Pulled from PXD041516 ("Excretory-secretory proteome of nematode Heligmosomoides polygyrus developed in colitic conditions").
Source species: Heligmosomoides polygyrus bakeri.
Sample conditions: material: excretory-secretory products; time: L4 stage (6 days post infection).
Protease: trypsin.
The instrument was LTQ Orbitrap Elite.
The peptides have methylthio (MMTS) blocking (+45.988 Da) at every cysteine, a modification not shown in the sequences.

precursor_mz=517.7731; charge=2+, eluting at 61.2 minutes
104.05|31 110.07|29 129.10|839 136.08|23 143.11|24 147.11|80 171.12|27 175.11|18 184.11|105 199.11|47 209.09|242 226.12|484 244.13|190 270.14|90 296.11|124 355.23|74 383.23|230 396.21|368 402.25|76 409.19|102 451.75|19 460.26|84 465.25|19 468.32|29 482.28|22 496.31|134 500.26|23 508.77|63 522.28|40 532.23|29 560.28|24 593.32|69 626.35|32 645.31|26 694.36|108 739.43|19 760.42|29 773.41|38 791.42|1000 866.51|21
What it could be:
1) DKPTAIICK 99%
Modifications: only the fixed ones | Explained intensity: 82% | Bond coverage: 8 of 8 | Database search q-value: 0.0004 | Neutral mass: 1033.532 Da
Marked peaks:
- y1-H2O, 129.10
- y1, 147.11
- b2-H2O, 226.12
- b2, 244.13
- internal-PTA, 270.14
- y2, 296.11
- internal-PTAI, 383.23
- y7^2, 396.21
- y3, 409.19
- y8-NH3^2, 451.75
- y8^2, 460.26
- internal-PTAII, 496.31
- parent-H2O^2, 508.77
- y4, 522.28
- y5, 593.32
- b6, 626.35
- internal-PTAIIC, 645.31
- y6, 694.36
- b7, 739.43
- y7-H2O, 773.41
- y7, 791.42